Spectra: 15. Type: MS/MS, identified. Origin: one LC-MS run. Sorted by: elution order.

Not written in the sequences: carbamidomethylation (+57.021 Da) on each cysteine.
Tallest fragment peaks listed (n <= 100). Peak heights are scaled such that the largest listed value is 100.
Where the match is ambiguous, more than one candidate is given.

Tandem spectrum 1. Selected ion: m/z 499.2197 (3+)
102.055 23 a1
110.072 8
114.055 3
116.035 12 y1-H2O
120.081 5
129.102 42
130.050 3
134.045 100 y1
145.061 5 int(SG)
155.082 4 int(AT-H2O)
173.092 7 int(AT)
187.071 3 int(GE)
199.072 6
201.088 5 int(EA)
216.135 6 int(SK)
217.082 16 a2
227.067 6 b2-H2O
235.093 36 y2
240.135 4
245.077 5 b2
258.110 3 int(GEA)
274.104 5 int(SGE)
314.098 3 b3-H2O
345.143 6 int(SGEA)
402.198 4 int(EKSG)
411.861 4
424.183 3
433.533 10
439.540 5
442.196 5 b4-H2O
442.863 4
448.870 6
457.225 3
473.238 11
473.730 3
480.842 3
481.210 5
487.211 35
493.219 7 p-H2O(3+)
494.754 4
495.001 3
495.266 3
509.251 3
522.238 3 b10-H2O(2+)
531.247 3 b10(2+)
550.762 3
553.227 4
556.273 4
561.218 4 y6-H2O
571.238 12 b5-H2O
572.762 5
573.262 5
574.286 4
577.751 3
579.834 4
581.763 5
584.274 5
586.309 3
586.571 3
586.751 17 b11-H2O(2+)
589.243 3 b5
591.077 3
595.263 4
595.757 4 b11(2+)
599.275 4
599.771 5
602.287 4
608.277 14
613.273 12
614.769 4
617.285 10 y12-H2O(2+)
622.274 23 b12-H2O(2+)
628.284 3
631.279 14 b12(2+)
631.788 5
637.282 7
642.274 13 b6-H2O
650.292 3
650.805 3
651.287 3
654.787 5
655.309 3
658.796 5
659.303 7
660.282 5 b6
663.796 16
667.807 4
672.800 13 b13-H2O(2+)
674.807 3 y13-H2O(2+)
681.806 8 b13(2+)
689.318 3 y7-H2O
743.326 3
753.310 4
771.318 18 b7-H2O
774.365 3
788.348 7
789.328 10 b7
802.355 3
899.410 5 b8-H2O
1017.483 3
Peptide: EDSKEAEKSGEATD - almost certain
Explained intensity: 54%
Stretches of unproven order: E1-D2, S3-E5, K8-G10

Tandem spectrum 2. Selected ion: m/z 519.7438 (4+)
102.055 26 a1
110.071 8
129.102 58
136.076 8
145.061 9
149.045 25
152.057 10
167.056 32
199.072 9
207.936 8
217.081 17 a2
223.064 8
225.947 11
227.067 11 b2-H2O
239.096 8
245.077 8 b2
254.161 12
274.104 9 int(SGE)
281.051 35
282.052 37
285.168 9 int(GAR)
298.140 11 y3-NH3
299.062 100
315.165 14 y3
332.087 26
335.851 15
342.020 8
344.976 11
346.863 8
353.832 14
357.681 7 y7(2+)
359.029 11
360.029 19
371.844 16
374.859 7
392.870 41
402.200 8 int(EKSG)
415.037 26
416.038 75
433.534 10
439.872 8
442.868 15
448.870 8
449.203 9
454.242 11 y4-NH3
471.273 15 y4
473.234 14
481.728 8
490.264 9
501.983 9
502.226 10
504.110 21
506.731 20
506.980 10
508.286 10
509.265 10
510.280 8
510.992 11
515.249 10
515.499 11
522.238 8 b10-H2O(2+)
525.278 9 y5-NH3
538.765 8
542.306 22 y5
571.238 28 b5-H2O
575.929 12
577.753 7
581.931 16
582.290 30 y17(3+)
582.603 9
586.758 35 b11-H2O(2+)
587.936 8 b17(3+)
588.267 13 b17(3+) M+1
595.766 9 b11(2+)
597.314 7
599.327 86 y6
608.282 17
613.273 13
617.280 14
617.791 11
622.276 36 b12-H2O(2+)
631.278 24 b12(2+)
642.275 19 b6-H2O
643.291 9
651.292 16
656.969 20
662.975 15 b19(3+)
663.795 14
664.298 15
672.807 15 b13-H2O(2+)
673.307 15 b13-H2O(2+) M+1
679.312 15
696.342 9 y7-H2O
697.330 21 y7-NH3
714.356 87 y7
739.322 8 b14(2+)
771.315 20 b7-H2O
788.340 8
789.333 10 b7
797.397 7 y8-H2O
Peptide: EDSKEAEKSGEATDGARPQA - almost certain
Explained intensity: 39%
Stretches of unproven order: E1-D2, K4-E7, K8-E11, P18-Q19

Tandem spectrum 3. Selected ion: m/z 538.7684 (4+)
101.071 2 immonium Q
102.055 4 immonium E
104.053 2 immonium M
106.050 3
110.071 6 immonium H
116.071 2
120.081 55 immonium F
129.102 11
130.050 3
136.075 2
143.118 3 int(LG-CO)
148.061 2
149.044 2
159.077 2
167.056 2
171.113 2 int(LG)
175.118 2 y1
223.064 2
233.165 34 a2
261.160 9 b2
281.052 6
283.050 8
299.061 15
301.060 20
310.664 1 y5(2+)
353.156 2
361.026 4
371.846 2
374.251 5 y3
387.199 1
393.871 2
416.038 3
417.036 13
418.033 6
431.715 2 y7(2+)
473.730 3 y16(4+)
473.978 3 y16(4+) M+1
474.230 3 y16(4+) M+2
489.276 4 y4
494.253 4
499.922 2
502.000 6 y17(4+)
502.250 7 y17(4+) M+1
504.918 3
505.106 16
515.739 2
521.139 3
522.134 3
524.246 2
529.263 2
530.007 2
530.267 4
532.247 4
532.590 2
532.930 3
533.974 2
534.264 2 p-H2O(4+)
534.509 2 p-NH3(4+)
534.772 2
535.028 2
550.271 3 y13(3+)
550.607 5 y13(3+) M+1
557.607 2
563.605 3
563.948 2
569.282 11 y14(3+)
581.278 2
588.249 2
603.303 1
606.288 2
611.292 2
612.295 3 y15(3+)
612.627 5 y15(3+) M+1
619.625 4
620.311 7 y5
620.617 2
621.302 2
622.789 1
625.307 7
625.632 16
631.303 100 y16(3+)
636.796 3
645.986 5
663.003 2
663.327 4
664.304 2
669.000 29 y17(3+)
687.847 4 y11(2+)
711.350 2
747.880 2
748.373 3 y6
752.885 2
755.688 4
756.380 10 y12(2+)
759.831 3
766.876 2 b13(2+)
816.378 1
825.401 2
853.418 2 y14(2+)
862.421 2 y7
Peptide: FLGEGHHRVQENQMDKAR - almost certain
Explained intensity: 58%
Stretches of unproven order: R8-E11, K16-A17

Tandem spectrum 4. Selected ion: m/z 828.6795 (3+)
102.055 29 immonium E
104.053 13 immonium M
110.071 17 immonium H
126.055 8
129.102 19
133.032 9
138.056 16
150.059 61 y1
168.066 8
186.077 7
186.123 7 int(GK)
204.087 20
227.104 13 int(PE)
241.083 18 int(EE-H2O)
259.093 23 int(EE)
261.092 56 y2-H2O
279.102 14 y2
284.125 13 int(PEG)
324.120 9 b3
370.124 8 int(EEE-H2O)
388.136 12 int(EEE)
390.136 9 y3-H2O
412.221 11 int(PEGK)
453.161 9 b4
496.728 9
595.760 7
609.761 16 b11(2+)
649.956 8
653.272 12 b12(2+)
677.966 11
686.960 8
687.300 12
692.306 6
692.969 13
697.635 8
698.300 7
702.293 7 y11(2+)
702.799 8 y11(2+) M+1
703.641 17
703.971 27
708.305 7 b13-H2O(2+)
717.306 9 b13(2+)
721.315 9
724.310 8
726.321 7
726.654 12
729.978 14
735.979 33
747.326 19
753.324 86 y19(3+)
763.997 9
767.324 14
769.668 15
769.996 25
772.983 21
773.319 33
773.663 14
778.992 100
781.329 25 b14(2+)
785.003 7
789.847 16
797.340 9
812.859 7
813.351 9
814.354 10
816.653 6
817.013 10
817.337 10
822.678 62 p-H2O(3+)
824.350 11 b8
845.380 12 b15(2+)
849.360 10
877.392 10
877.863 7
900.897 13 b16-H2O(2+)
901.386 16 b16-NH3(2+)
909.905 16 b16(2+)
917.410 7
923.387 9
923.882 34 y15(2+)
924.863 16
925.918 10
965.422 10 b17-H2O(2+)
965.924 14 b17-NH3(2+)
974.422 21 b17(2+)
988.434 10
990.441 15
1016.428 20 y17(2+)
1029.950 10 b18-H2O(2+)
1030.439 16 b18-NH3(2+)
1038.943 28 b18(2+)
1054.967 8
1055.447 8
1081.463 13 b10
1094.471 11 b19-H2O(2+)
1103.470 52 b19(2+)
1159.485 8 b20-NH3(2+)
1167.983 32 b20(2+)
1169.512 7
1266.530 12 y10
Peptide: [-17.0265]-QDPEGKGEQEHSQQKEEEEEM - almost certain
Explained intensity: 55%
Stretches of unproven order: Q1-D2, G5-K6, G7-E8, Q9-E10

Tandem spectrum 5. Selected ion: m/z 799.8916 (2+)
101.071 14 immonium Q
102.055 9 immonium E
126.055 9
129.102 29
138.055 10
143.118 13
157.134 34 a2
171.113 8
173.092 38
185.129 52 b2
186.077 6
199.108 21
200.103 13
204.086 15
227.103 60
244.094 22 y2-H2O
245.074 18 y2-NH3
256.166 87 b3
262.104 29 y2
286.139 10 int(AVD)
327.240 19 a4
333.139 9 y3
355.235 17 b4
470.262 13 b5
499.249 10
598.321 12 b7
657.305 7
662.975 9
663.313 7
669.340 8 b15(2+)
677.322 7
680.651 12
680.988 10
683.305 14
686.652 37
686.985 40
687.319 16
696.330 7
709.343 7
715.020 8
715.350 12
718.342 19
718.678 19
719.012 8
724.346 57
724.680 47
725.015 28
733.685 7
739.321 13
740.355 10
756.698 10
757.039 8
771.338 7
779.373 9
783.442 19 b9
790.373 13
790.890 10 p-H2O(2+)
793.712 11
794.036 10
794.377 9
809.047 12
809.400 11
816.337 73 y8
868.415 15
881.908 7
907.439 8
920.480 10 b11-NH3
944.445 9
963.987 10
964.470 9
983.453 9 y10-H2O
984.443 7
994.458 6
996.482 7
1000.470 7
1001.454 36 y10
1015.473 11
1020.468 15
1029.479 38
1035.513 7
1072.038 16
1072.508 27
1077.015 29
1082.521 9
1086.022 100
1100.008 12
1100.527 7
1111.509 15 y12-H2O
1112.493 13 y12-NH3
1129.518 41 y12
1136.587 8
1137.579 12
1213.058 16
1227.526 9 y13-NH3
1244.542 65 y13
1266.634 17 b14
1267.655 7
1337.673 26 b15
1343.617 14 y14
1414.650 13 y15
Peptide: ALAVDGAGKPGAEEAQD - almost certain
Explained intensity: 39%
Stretches of unproven order: A1-L2, G6-A7, G8-K9, P10-E14, Q16-D17

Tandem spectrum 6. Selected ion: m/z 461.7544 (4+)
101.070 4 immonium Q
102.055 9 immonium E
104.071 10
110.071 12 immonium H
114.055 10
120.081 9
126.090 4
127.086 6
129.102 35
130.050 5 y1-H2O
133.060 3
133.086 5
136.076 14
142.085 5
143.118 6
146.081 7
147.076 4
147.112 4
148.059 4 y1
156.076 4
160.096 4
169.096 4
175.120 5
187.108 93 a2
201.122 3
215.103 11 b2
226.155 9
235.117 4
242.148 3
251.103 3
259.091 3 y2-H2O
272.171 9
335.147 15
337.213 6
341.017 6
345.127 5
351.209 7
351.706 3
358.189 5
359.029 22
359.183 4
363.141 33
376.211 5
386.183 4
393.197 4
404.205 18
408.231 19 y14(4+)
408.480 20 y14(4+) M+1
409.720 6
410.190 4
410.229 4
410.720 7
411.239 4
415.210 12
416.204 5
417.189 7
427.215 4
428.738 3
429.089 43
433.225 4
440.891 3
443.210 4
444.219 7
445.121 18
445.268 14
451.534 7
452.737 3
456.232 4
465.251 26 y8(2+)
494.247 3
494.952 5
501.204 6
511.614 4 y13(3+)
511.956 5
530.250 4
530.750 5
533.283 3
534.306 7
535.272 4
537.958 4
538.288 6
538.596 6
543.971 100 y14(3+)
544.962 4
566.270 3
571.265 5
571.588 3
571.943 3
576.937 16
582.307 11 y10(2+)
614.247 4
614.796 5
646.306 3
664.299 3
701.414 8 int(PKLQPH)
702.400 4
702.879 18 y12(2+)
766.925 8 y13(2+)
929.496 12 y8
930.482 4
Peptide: DVPKLQPHPGLEKKEE - highly likely
Explained intensity: 39%
Stretches of unproven order: D1-V2, L5-Q6, P7-H8, P9-E15

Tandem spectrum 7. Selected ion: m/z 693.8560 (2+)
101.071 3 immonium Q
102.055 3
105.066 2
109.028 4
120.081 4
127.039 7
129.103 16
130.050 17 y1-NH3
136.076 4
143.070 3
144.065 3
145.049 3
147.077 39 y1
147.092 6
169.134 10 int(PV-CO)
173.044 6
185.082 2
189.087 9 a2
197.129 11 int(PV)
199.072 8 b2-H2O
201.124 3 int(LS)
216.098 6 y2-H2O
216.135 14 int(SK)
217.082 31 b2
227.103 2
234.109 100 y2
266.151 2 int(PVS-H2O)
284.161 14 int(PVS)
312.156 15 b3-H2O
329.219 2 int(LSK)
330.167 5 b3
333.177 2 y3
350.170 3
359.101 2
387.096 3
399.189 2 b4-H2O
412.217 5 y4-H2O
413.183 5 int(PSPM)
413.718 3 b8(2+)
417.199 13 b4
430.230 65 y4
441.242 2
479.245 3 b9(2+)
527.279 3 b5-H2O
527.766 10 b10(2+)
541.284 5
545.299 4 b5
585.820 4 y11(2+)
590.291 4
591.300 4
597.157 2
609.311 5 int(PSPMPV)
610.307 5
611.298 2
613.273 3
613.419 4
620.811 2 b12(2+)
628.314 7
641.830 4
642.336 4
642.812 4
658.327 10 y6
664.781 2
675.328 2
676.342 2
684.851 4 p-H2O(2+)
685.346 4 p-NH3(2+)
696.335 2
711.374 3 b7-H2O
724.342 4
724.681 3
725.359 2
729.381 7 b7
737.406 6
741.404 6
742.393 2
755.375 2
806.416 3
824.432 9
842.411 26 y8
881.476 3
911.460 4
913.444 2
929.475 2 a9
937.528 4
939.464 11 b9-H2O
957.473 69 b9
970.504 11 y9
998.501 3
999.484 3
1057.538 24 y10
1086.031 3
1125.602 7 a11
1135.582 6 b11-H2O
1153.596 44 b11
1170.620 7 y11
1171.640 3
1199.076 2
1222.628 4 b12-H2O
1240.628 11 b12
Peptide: DTLSKPSPMPVSQ - almost certain
Explained intensity: 77%
Stretches of unproven order: D1-T2, P6-S7

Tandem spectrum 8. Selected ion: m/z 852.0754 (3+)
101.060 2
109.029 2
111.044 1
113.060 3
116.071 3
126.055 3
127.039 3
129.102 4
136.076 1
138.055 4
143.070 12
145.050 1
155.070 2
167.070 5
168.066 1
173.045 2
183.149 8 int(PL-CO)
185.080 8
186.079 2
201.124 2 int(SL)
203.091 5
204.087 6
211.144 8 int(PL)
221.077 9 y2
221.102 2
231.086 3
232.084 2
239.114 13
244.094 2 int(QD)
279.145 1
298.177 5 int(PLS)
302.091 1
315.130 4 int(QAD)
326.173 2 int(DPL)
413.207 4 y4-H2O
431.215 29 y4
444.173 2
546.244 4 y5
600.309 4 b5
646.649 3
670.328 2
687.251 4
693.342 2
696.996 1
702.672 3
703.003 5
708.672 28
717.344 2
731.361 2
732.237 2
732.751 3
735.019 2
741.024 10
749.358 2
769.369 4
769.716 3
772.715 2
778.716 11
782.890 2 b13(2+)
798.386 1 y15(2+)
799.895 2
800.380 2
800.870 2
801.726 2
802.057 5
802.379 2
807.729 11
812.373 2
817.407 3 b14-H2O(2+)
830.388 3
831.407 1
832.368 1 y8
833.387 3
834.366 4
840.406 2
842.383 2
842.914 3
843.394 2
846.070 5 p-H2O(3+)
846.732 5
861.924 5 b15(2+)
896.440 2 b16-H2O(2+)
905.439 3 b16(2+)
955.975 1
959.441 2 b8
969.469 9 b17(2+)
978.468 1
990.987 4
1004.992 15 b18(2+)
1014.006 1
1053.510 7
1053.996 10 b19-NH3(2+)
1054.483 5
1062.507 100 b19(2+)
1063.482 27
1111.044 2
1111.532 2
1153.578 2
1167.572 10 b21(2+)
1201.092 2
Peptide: RSLQDTEEKSRSFSASQADPLSD - almost certain
Explained intensity: 46%
Stretches of unproven order: R1-D5, T6-E8, K9-F13, S14-A15, P20-L21, S22-D23

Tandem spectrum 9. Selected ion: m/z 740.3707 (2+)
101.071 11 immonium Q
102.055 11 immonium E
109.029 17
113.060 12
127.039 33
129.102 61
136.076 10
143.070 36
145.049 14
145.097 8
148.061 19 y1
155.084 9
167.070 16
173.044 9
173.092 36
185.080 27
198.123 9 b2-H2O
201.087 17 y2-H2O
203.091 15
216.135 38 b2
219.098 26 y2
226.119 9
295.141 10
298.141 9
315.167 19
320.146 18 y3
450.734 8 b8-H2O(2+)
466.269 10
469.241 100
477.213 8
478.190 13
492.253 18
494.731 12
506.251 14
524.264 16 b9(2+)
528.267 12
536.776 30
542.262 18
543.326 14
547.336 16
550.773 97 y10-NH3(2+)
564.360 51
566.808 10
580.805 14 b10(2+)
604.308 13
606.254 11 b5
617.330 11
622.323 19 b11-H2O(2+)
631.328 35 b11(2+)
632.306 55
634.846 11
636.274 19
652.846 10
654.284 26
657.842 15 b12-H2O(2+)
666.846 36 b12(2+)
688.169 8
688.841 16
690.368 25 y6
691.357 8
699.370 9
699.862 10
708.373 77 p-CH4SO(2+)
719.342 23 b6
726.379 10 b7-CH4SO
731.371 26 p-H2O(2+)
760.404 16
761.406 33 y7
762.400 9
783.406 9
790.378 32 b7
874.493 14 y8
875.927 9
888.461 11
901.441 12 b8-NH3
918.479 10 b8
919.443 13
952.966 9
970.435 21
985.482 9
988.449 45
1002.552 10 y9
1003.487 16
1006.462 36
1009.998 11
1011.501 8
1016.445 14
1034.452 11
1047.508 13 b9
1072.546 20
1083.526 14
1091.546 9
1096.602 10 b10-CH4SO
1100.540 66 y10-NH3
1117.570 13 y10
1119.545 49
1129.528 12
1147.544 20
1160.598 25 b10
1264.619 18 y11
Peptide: SKM[+15.9949]DQLAKELTAE - almost certain
Explained intensity: 40%
Stretches of unproven order: S1-K2

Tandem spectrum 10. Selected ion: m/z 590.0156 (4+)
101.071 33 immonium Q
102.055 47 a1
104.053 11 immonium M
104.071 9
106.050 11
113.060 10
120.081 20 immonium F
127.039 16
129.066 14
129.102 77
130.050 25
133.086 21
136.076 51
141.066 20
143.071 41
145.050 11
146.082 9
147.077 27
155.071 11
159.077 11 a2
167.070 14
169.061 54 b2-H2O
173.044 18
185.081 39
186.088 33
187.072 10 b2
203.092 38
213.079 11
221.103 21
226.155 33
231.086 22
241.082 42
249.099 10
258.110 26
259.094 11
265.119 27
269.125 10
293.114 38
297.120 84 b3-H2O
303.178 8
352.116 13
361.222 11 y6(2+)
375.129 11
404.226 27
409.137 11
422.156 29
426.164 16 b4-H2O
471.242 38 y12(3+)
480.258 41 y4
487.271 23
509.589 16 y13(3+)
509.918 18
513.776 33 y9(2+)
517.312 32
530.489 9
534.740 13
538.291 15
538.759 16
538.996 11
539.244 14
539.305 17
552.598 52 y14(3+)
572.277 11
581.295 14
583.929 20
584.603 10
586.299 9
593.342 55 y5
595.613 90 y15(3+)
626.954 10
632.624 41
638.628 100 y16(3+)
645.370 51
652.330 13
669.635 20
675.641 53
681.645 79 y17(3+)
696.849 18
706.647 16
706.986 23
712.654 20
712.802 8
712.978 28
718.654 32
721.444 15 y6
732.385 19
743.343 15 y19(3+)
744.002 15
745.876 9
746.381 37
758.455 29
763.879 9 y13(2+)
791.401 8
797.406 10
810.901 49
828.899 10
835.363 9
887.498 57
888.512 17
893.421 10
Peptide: EGQEEEEDNRDSSMKLSFRA - almost certain
Explained intensity: 33%
Stretches of unproven order: N9-D11, S12-M14, S17-A20

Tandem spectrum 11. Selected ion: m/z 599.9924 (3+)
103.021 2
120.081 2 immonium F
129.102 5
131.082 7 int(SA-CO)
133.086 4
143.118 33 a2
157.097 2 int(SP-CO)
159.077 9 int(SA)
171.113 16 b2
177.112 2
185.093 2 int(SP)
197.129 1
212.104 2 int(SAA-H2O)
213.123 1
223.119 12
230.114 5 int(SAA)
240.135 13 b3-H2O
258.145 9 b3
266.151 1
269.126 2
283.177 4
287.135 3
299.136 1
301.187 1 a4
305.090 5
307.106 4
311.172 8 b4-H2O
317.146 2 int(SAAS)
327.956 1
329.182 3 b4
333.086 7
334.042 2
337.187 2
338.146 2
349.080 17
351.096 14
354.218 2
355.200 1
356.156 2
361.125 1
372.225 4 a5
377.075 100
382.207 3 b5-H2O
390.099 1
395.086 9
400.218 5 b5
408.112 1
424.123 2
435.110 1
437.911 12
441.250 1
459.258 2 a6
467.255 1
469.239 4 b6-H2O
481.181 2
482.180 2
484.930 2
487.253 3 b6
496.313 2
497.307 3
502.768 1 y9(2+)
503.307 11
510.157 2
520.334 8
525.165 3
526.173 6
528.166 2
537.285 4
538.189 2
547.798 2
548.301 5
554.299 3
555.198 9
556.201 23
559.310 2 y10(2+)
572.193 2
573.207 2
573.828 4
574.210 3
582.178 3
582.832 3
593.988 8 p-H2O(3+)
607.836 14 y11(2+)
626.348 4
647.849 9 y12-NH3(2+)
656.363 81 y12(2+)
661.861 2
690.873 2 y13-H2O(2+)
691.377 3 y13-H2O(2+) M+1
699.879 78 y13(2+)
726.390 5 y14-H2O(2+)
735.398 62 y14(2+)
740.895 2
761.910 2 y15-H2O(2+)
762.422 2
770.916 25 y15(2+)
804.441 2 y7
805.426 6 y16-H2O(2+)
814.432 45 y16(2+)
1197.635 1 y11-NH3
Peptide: GLSAASPPLAETGAPRRF - almost certain
Explained intensity: 58%
Stretches of unproven order: G1-L2, A10-E11, T12-F18

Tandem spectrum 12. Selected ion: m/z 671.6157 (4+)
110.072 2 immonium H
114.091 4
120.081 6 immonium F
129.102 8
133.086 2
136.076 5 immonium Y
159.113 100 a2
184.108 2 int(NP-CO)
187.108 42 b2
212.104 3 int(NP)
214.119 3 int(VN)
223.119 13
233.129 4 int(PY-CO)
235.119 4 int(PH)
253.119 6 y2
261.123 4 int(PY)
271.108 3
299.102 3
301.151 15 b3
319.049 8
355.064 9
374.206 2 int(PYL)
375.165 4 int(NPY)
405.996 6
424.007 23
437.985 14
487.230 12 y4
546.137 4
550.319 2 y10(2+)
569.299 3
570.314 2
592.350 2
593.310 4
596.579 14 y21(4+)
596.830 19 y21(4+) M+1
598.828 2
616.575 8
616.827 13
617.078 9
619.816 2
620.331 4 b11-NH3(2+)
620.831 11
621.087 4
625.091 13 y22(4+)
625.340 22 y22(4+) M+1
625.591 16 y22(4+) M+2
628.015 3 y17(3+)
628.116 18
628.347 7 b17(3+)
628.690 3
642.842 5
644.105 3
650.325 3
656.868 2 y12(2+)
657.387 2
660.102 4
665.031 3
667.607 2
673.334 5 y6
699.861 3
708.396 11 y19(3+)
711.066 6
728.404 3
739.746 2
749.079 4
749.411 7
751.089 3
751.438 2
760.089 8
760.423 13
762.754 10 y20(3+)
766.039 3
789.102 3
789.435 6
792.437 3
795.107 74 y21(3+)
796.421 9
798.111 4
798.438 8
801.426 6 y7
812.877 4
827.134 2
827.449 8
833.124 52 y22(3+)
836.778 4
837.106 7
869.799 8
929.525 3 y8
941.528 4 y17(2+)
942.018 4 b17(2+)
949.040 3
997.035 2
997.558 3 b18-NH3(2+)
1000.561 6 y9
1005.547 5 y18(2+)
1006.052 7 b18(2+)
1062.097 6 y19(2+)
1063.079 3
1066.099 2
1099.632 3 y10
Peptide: SVNPYLQGQRLDNVVAKKSVPHFS - almost certain
Explained intensity: 61%
Stretches of unproven order: S1-V2, G8-D12, N13-V14, S19-V20, P21-H22, F23-S24

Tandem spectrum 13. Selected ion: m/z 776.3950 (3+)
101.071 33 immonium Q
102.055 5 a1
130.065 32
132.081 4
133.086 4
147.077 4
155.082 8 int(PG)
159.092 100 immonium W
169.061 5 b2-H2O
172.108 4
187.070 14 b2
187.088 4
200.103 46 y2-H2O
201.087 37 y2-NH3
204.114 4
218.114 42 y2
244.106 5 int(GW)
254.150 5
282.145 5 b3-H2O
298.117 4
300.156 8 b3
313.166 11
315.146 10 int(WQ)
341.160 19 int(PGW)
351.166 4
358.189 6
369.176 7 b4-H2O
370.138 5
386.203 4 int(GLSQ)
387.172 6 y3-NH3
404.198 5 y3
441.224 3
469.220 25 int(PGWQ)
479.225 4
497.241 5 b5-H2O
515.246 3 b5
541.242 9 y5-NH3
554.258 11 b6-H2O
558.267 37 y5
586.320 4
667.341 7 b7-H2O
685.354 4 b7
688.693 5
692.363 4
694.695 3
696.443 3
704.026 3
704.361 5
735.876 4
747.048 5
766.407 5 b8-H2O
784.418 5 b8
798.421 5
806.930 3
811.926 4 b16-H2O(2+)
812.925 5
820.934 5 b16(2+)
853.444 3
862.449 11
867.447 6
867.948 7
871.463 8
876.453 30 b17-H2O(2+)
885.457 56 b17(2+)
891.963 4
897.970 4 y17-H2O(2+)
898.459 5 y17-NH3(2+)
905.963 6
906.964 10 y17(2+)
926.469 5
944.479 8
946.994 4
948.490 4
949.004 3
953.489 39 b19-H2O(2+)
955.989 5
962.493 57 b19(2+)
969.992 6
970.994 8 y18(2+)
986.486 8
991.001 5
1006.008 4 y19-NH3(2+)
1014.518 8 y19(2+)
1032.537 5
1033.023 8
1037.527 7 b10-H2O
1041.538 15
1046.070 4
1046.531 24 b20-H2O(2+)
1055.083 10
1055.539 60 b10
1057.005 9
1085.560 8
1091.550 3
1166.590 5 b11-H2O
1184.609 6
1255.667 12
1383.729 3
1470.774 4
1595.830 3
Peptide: EGLSQGLVDREKGLSAEPGWQA - almost certain
Explained intensity: 71%
Stretches of unproven order: E1-G2, G6-L7, D9-R10, E11-A16, P18-G19, Q21-A22

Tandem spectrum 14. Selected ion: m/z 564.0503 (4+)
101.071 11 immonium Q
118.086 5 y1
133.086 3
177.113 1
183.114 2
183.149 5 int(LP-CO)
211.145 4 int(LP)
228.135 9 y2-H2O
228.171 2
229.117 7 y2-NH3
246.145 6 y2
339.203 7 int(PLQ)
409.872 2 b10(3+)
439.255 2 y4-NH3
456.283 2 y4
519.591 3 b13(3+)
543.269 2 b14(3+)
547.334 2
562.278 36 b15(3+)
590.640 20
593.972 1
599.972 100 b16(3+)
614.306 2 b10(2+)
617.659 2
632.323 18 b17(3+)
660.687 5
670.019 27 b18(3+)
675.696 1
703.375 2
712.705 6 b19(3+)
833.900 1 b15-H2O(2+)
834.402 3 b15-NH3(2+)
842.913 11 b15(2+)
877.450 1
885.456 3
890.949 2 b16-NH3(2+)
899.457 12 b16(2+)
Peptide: RGWRPSSREDSLEAGLPLQV - highly likely
Explained intensity: 86%
Stretches of unproven order: R1-D10, S11-E13

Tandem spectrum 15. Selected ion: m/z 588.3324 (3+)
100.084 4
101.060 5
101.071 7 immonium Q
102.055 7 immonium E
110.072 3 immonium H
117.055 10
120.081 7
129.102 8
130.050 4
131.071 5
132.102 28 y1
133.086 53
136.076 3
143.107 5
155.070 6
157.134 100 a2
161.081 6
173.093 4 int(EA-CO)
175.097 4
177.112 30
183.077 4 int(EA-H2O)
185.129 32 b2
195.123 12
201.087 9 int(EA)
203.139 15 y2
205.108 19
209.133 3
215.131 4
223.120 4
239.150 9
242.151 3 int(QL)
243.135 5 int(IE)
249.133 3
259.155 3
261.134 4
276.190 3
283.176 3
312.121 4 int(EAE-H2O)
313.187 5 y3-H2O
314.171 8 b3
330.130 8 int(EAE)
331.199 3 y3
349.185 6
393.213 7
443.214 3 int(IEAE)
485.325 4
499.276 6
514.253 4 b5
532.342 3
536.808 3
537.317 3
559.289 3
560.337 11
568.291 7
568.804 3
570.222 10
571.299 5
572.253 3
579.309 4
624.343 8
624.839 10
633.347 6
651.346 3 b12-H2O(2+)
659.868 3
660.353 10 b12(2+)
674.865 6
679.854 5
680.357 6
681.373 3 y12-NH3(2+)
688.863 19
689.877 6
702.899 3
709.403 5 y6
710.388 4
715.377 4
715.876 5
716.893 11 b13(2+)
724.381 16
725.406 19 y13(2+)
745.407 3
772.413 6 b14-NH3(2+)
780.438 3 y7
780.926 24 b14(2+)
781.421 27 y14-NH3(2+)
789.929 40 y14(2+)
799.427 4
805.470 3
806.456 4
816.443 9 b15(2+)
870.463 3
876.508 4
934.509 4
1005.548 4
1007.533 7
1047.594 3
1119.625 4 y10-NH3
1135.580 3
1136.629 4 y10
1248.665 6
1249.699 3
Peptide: AIEAELEKVAHQLQAL - almost certain
Explained intensity: 48%
Stretches of unproven order: A1-I2, A4-E5, E7-V9, H11-Q12

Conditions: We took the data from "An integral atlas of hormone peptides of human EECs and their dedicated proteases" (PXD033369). Taxonomy: Homo sapiens. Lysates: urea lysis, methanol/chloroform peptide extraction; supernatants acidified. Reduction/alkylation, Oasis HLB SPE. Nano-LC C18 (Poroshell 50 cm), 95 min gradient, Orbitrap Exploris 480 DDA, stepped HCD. Sample conditions: genotype: wild type. Protease: none. The data come from Orbitrap Exploris 480.